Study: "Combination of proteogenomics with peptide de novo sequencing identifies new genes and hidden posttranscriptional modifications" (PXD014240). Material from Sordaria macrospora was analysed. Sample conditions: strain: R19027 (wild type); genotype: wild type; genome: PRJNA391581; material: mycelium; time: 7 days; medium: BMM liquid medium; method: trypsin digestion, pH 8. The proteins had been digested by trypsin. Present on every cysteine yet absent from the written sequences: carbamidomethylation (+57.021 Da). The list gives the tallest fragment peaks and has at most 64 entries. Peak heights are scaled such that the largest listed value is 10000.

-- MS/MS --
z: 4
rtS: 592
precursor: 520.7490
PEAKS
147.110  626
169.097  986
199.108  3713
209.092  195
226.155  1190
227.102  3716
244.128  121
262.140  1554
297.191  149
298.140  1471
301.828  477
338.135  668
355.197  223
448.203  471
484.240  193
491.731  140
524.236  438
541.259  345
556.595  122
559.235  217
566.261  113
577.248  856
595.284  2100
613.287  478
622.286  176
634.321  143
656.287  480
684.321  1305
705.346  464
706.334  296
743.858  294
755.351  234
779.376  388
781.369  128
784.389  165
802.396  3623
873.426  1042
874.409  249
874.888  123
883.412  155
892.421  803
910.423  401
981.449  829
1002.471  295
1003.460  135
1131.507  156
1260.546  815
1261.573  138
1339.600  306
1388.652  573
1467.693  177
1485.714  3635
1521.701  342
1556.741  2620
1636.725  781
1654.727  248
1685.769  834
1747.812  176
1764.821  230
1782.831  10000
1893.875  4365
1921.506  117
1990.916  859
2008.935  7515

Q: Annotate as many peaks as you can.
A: y2 +DK at 262.140; y4 +GE at 448.203; y5 +E at 577.248; y6 +K at 705.346; y7 +P at 802.396; y8 +A at 873.426; y9 +E at 1002.471; y10 +E at 1131.507; y10++ at 566.261; y11 +E at 1260.546; y12 +K at 1388.652; y13 +P at 1485.714; y14 +A at 1556.741; y15 +E at 1685.769; y16 +P at 1782.831; y18 +PE at 2008.935; b2 +AP at 169.097; b3 +E at 298.140; b5 +PE at 524.236; y2-H2O at 244.128; y5-H2O at 559.235; y7-H2O at 784.389; y13-H2O at 1467.693; y16-H2O at 1764.821; y16-NH3++ at 883.412; y17-H2O at 1893.875; y18-H2O at 1990.916; b12-NH3 at 1261.573; b14-NH3++ at 743.858; int(PE-CO) at 199.108; int(PE-H2O) at 209.092; int(PK) at 226.155; int(PE) at 227.102; int(APK) at 297.191; int(PKE) at 355.197; int(PKEE) at 484.240; int(PKEGE) at 541.259; int(PKEGED) at 656.287; int(PKEEEA) at 684.321

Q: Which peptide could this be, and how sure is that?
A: APEPEAPKEEEAPKEGEDK (0.99)